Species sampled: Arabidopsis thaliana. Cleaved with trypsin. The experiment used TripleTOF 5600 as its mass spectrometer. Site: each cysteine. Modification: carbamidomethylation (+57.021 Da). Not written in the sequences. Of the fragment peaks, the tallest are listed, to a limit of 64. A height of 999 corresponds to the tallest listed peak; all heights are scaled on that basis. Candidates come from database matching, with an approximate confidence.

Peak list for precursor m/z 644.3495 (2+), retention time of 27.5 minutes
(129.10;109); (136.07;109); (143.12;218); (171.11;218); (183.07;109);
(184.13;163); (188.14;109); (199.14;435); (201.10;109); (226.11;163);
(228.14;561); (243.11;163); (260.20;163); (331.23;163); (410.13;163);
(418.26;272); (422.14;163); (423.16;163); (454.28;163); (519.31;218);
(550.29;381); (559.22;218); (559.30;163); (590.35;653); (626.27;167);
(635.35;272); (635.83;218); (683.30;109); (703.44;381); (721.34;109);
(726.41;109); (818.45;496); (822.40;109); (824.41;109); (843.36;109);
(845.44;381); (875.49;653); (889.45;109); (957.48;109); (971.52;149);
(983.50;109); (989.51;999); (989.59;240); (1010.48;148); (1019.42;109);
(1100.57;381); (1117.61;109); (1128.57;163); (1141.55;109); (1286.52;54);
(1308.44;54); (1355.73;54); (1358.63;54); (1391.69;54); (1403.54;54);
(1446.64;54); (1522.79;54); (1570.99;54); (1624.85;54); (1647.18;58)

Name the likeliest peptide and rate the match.
GLQNGDIATSAIK, secure

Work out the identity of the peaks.
260.20: y2; 418.26: y4; 519.31: y5; 590.35: y6; 703.44: y7; 818.45: y8; 875.49: y9; 989.51: y10; 559.30: y11++; 171.11: b2; 971.52: y10-H2O; 1100.57: y11-NH3; 550.29: y11-H2O++; 1010.48: b11-H2O; 143.12: a2; 635.35: prec-H2O++; 635.83: prec-NH3++

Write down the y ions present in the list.
y2, y4, y5, y6, y7, y8, y9, y10 and y11.

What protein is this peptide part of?
Ferredoxin-dependent glutamate synthase 1, chloroplastic/mitochondrial (GLU1, Q9ZNZ7), residues 1031 to 1043 (not unique: other genes encoding it, 3).

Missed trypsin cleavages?
Missed cleavages: none.